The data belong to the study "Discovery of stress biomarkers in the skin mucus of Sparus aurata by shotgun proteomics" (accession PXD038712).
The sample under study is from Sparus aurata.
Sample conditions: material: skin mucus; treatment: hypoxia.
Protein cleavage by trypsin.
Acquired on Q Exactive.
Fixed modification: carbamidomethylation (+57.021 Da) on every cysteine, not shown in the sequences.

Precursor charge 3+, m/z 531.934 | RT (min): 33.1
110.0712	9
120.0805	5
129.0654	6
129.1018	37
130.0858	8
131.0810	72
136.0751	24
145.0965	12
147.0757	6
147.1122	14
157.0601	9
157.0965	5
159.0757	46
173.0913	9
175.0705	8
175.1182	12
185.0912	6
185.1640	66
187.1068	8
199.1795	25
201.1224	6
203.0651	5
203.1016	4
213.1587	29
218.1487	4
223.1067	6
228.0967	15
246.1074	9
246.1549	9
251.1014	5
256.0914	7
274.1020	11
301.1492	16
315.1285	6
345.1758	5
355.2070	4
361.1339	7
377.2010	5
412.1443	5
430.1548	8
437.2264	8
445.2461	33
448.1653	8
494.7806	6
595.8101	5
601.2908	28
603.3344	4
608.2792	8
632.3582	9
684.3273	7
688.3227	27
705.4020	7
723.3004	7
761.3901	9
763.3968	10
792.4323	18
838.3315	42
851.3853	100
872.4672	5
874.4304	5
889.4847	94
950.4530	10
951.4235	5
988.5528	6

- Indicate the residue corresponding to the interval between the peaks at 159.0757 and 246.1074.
  Observed 87.0317, residue mass 87.0320, matched to serine (S).

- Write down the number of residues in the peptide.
  The peptide is 16 residues long.

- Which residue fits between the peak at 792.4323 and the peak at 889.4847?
  Peak-to-peak difference 97.0524; matches proline (P), residue mass 97.0528.

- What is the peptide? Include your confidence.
  SASSASDVPSSFRPAK, 99%

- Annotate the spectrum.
  Imm-F (120.0805), y1-H2O (129.1018), y1-NH3 (130.0858), a2 (131.0810), y1 (147.1122), b2 (159.0757), y2-NH3 (201.1224), y2 (218.1487), b3-H2O (228.0967), b3 (246.1074), ASD-H2O internal (256.0914), ASD internal (274.1020), b4-H2O (315.1285), SASD internal (361.1339), y8++ (445.2461), y9++ (494.7806), y11++ (595.8101), y6 (705.4020), y7 (792.4323), y8 (889.4847), y9 (988.5528)

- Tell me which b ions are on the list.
  b2 and b3.

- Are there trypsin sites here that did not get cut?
  There are none.

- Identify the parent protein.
  SLIT-ROBO Rho GTPase-activating protein 2 (SRGAP2C, A0A671UXZ9), residues 1029 to 1044.